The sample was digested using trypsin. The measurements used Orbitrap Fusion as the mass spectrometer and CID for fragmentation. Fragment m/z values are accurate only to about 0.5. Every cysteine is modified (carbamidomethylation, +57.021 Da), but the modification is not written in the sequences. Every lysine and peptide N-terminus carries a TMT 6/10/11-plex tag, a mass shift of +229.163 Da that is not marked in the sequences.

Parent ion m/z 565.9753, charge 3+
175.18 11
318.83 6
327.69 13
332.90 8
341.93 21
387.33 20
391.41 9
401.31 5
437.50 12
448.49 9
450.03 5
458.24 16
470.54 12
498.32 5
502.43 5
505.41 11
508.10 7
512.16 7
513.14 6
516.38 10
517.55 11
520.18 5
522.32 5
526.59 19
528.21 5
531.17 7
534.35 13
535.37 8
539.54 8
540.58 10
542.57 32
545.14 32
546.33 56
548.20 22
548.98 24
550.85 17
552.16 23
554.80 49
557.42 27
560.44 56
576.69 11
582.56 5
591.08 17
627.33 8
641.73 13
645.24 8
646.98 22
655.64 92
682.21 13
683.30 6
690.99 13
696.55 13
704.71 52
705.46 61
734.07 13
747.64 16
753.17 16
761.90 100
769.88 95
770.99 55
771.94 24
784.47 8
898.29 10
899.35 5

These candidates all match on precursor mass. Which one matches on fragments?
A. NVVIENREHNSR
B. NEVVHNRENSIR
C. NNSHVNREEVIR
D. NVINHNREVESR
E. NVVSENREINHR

C fits best. Matched b and y fragment ions: 9 for A, 6 for B, 18 for C, 5 for D and 6 for E.

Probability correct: 99%
Fragment matches:
175.18 → y1 +R
387.33 → y3 +VI
516.38 → y4 +E
645.24 → y5 +E
401.31 → y6^2 +R
576.69 → y9^2 +HVN
545.14 → b3 +NNS
682.21 → b4 +H
341.93 → b4^2
391.41 → b5^2 +V
448.49 → b6^2 +N
526.59 → b7^2 +R
591.08 → b8^2 +E
655.64 → b9^2 +E
437.50 → b9^3
704.71 → b10^2 +V
470.54 → b10^3
761.90 → b11^2 +I
498.32 → y4-H2O
627.33 → y5-H2O
784.47 → y6-NH3
528.21 → b3-NH3
458.24 → b2 or y7^2
683.30 → b4 isotope